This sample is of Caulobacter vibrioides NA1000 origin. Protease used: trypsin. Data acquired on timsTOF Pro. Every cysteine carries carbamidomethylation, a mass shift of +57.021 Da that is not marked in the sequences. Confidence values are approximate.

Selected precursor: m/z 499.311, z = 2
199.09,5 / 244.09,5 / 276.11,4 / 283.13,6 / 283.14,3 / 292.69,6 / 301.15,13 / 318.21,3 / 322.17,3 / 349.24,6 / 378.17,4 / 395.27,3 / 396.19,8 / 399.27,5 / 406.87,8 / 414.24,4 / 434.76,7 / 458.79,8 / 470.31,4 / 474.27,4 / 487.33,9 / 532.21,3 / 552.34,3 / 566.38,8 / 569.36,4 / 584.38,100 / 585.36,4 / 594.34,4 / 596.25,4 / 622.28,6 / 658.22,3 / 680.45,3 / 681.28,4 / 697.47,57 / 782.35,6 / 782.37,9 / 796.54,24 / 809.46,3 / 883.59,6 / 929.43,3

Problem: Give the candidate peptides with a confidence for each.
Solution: NSVLPALKR
Estimated confidence: high
Next best: n/a

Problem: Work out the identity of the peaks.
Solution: 487.33 = y4 | 584.38 = y5 | 292.69 = y5 2+ | 697.47 = y6 | 349.24 = y6 2+ | 796.54 = y7 | 883.59 = y8 | 301.15 = b3 | 414.24 = b4 | 399.27 = y3-NH3 | 470.31 = y4-NH3 | 680.45 = y6-NH3 | 283.14 = b3-H2O | 395.27 = int(LPAL)

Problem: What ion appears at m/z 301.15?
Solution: That peak, m/z 301.15, is b3: the first 3 residues (NSV), charge 1+.

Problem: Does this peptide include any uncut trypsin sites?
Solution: No cut occurred after K8, so the count is 1.